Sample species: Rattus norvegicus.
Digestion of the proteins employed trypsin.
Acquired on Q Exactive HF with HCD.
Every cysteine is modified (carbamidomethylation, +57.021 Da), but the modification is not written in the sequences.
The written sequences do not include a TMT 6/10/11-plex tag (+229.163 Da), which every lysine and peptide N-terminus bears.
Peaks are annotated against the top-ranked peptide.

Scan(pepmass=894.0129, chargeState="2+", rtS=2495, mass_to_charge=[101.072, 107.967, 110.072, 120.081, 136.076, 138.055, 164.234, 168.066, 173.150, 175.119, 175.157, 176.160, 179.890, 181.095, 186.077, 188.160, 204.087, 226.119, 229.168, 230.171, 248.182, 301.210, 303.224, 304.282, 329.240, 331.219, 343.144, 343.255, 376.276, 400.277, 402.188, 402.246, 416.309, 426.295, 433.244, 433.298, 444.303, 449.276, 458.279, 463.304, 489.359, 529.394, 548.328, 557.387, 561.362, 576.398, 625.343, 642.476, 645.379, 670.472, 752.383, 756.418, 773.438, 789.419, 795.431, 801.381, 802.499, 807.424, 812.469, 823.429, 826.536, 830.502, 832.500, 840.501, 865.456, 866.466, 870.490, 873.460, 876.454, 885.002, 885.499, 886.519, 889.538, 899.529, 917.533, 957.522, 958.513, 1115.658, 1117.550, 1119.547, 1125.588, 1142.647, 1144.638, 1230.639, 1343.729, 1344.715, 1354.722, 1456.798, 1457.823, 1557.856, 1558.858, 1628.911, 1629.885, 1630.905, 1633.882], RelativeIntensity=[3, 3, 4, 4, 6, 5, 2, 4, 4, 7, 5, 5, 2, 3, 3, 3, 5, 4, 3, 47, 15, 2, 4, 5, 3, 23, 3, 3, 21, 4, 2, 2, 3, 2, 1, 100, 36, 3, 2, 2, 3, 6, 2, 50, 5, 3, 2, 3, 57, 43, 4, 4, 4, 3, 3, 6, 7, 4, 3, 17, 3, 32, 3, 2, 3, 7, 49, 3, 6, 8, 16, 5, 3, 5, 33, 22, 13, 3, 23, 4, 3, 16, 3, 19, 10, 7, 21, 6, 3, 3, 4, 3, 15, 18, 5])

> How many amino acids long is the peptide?
It contains 12 residues.

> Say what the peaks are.
* 376.276 = y1 +K
* 433.298 = y2 +G
* 548.328 = y3 +D
* 645.379 = y4 +P
* 773.438 = y5 +Q
* 870.490 = y6 +P
* 957.522 = y7 +S
* 1117.550 = y8 +C
* 1230.639 = y9 +L
* 1343.729 = y10 +L
* 1456.798 = y11 +L
* 331.219 = b1 +T
* 444.303 = b2 +L
* 557.387 = b3 +L
* 670.472 = b4 +L
* 830.502 = b5 +C
* 917.533 = b6 +S
* 1142.647 = b8 +PQ
* 1354.722 = b10 +PD
* 426.295 = b2-H2O
* 899.529 = b6-H2O
* 303.224 = a1
* 416.309 = a2
* 529.394 = a3
* 642.476 = a4
* 889.538 = a6
* 885.002 = precursor-H2O++
* 885.499 = precursor-NH3++
* 226.119 = int(PQ)
* 101.072 = immonium Q
* 230.171 = cleaved tag

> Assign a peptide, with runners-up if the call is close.
TLLLCSPQPDGK
Confidence: 99%